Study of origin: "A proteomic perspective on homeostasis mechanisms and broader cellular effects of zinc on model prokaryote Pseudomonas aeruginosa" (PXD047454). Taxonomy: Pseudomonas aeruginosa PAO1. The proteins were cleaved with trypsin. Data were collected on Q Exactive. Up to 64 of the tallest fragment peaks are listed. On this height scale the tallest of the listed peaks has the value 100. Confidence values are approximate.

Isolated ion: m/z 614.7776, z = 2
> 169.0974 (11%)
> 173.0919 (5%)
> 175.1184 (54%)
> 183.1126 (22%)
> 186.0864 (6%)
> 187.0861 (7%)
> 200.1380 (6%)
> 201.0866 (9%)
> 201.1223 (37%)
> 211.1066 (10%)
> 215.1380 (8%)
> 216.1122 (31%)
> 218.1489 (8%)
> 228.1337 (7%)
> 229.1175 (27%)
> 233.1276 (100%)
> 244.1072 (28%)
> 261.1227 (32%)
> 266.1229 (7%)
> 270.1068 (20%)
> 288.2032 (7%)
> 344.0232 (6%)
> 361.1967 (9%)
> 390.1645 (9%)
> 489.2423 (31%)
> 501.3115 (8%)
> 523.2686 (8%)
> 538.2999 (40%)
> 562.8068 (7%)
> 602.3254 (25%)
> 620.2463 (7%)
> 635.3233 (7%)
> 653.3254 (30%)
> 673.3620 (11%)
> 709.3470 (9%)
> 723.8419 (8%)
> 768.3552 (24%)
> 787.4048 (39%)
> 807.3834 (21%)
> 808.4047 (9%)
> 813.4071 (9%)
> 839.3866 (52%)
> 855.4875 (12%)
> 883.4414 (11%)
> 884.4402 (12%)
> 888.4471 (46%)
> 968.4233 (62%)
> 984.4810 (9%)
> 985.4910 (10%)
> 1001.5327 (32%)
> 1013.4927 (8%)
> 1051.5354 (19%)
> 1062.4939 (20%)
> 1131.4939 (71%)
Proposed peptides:
1. PYEADDYLSR (99%)
Monoisotopic mass: 1227.5408 Da; Share of listed intensity explained: 49%; Bonds covered: 7 of 9; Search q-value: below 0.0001; Protein: AMP nucleosidase (PA3615, Q9HY11); Species: Pseudomonas aeruginosa; Precursor neutral mass: 1227.541 Da; Order not fixed by the main ion series: Y7-S9
Annotation: {"175.1184": "y1 +R", "538.2999": "y4 +YLS", "653.3254": "y5 +D", "768.3552": "y6 +D", "839.3866": "y7 +A", "968.4233": "y8 +E", "1131.4939": "y9 +Y", "261.1227": "b2 +PY", "390.1645": "b3 +E", "233.1276": "a2", "173.0919": "int. EA-CO", "183.1126": "int. LS-H2O", "201.0866": "int. EA", "201.1223": "int. LS"}